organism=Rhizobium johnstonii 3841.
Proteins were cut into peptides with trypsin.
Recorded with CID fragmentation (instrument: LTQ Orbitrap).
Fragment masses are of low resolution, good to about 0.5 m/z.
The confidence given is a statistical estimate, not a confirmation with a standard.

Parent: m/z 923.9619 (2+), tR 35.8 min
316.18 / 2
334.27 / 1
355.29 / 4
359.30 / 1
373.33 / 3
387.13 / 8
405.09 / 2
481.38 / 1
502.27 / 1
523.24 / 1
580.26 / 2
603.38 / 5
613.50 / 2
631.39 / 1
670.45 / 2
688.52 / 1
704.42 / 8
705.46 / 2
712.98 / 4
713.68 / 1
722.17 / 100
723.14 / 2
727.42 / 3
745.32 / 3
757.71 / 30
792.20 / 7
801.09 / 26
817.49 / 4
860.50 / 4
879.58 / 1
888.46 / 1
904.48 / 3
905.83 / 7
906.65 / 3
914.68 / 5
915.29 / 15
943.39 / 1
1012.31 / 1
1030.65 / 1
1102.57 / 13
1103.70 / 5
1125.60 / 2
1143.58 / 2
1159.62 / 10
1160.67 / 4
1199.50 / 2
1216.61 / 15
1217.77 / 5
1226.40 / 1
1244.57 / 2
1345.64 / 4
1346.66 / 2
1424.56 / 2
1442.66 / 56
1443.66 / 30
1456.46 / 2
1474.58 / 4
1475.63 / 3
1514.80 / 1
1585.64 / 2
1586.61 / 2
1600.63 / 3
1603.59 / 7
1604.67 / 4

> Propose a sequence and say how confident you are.
1. VFSAPEGGPTSLTTEEPK (99%)

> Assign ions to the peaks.
m/z 373.33: y3
m/z 704.42: y6
m/z 817.49: y7
m/z 904.48: y8
m/z 1102.57: y10
m/z 1159.62: y11
m/z 1216.61: y12
m/z 1442.66: y14
m/z 722.17: y14^2
m/z 757.71: y15^2
m/z 1600.63: y16
m/z 801.09: y16^2
m/z 405.09: b4
m/z 745.32: b8
m/z 1143.58: b12
m/z 1474.58: b15
m/z 355.29: y3-H2O
m/z 712.98: y14-H2O^2
m/z 316.18: b3-H2O
m/z 387.13: b4-H2O
m/z 727.42: b8-H2O
m/z 1125.60: b12-H2O
m/z 1585.64: b16-H2O
m/z 915.29: precursor-H2O^2
m/z 705.46: y6 isotope
m/z 1103.70: y10 isotope
m/z 1160.67: y11 isotope
m/z 1217.77: y12 isotope
m/z 1443.66: y14 isotope
m/z 1475.63: b15 isotope
m/z 1586.61: b16-H2O isotope

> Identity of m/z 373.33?
You are looking at y3 at m/z 373.33, which corresponds to the last 3 residues (EPK), charge 1+.